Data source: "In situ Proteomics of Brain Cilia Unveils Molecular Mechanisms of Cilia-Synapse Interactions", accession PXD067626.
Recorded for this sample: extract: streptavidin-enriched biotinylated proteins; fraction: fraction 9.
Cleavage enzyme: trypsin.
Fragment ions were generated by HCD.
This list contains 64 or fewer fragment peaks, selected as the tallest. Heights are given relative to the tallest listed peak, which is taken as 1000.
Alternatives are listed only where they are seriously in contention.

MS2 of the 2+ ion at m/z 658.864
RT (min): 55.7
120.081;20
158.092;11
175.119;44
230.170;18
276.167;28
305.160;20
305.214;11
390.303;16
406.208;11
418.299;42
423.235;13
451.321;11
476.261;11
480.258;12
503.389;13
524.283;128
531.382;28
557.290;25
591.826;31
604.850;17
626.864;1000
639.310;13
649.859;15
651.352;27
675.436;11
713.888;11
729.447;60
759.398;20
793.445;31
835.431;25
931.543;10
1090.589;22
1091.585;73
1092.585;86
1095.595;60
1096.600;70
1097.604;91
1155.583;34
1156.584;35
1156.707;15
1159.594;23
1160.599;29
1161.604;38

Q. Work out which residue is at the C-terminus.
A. That is arginine (R).

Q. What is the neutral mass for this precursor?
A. The neutral mass is 1315.713 Da, from (m/z − 1.00728) × 2.

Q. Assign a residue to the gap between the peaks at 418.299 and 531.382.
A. They sit 113.083 apart, and that matches leucine or isoleucine (L/I) (residue mass 113.084).

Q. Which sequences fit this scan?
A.
  (tmtpro)-LLM(ox)DTTFR | 99%

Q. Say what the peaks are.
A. 175.119 y1, 423.235 y3, 524.283 y4, 639.310 y5, 418.299 b1, 531.382 b2, 793.445 b4, 158.092 y1-NH3, 305.160 y2-NH3, 406.208 y3-NH3, 835.431 y7-CH4SO, 729.447 b4-CH4SO, 931.543 b6-CH4SO, 390.303 a1, 503.389 a2, 626.864 precursor-CH4SO²⁺, 649.859 precursor-H2O²⁺, 120.081 imm(F), 305.214 tag ion

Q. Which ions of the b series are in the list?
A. b1, b2 and b4.

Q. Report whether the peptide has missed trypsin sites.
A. No, none.

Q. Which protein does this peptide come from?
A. Pyruvate carboxylase, mitochondrial (Pc, Q05920), residues 564 to 571 (shared; other genes: 1).